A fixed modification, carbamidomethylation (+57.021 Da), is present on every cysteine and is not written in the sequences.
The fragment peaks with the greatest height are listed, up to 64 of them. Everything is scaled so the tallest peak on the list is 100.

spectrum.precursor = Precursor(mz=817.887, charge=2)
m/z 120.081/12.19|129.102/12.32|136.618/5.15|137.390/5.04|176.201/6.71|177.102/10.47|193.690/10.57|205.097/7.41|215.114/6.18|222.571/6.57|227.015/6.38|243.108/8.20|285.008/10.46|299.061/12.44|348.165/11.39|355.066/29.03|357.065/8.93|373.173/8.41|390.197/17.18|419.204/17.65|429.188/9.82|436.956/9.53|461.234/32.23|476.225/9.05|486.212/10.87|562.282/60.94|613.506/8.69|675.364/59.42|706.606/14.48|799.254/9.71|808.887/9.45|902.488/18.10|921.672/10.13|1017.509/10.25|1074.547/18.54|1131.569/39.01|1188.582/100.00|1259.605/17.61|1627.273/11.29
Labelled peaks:
390.197 → y3
461.234 → y4
562.282 → y5
675.364 → y6
902.488 → y9
1017.509 → y10
1074.547 → y11
1131.569 → y12
1188.582 → y13
1259.605 → y14
205.097 → b2
129.102 → y1-H2O
373.173 → y3-NH3
429.188 → b6-H2O
486.212 → b7-H2O
177.102 → a2
808.887 → precursor-H2O^2
243.108 → int. GGGA
120.081 → immonium F
Interpretation: GFGGGAGGGDGGILTANEK
Posterior probability: 0.99
Monoisotopic mass: 1633.7696 Da
Cleavages seen: 11 of 18
Protein match: Keratin, type I cytoskeletal 9 (KRT9, P35527)
Taxon: Homo sapiens
Precursor neutral mass: 1633.759 Da
Order taken from the database: G1-F2, G11-I13, N17-K19

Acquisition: Sample origin: Homo sapiens. Fragmentation = HCD.